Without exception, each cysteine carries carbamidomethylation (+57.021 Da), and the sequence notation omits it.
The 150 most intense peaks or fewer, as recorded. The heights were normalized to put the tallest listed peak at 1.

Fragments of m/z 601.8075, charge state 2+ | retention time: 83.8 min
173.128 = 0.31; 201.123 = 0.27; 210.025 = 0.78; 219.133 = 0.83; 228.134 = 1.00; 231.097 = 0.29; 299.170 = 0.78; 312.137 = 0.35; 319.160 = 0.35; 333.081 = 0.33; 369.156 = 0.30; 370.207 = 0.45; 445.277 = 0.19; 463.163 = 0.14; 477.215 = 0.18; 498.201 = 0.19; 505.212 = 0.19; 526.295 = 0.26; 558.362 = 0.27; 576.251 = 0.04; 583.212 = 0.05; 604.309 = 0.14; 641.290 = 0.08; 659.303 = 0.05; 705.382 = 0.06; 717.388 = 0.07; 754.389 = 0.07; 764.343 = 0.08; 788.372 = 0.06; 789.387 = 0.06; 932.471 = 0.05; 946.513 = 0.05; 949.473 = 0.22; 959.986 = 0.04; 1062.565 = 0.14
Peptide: VQAAVGPMTESL - confident
Mods: none
Formula: C51H87N13O18S
Theoretical neutral mass: 1201.6013 Da
Explained intensity: 46%
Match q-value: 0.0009
Precursor neutral mass: 1201.600 Da
Peaks accounted for:
219.133  y2
228.134  b2
299.170  b3
370.207  b4
526.295  b6
754.389  b8
201.123  y2-18
659.303  y6-18
231.097  int(TE)

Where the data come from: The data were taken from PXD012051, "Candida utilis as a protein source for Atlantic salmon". Taxon: Salmo salar. The digestion used trypsin. Which instrument? Q Exactive.